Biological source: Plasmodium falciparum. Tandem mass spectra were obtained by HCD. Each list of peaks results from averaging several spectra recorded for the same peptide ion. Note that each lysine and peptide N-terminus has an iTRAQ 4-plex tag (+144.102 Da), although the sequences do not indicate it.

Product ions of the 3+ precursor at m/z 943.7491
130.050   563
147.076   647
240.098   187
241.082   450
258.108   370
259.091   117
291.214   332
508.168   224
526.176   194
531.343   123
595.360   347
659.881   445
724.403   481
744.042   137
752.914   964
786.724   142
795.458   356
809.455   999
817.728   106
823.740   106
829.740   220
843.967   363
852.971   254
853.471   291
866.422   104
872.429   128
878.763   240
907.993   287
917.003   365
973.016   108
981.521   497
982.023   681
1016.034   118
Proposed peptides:
1) KLEKEEEEGISQES(ph)S(ph)EEEQ - 0.80
2) KLEKEEEEGIS(ph)QESS(ph)EEEQ - 0.10
3) KLEKEEEEGIS(ph)QES(ph)SEEEQ - 0.05
Assigned peaks (top candidate): 147.076 y1 +Q; 595.360 b6^2+; 659.881 b7^2+ +E; 724.403 b8^2+ +E; 752.914 b9^2+ +G; 809.455 b10^2+ +I; 852.971 b11^2+ +S; 917.003 b12^2+ +Q; 981.521 b13^2+ +E; 130.050 y1-NH3; 258.108 y2-H2O; 259.091 y2-NH3; 843.967 b11-H2O^2+; 907.993 b12-H2O^2+; 973.016 b13-NH3^2+; 1016.034 b14-H3PO4^2+; 853.471 b11^2+ isotope; 982.023 b13^2+ isotope